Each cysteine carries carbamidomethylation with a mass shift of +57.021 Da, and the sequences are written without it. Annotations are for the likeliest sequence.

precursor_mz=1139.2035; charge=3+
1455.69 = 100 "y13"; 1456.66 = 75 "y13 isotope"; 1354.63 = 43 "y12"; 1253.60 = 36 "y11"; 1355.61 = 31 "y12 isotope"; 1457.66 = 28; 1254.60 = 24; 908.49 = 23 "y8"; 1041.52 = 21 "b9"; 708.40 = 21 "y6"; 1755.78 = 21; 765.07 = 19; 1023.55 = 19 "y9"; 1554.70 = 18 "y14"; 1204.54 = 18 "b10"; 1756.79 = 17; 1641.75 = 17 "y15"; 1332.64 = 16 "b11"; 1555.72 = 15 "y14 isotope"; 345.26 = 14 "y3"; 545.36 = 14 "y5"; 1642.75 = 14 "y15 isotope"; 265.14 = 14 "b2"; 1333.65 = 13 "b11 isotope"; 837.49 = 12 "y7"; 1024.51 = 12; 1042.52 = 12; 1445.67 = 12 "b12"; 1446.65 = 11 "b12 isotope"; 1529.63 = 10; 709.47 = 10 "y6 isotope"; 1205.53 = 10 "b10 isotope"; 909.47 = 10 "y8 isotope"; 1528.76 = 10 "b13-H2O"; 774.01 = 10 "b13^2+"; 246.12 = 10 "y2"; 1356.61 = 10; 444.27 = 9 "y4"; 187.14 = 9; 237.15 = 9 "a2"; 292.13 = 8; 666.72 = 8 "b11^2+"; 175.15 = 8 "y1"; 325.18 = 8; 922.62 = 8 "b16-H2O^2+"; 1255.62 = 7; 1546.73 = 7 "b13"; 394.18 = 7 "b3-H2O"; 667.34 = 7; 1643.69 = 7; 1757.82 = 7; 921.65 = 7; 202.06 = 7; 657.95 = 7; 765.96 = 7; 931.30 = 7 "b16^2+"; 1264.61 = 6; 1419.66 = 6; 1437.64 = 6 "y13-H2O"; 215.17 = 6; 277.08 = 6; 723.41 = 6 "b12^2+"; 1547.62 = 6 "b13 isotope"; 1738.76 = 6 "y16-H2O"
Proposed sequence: YTFESDKGLYQLTIN[Deamidated]SVTTDDDAEYTVVAR
How sure: 0.75
Could also be: YTFESDKGLYQLTINSVTTDDDAEYTVVAR via the M+1 peak (0.05); YTFESDKGLYQ[Deamidated]LTINSVTTDDDAEYTVVAR (0.05)
Protein: Titin (TTN, Q8WZ42)
Residues: 32666-32695
Neutral mass: 3414.589 Da

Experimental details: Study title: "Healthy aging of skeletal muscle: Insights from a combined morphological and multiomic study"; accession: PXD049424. The sample analysed here came from Homo sapiens. Sample details: material: skeletal muscle biopsy; clinical group: healthy (no neuromuscular disorder); extract: whole tissue protein lysate, tryptic digest. The sample was digested using trypsin. Instrument: Orbitrap Fusion Lumos (fragmentation by HCD). Low-resolution MS/MS; allow 0.5 m/z on fragment masses.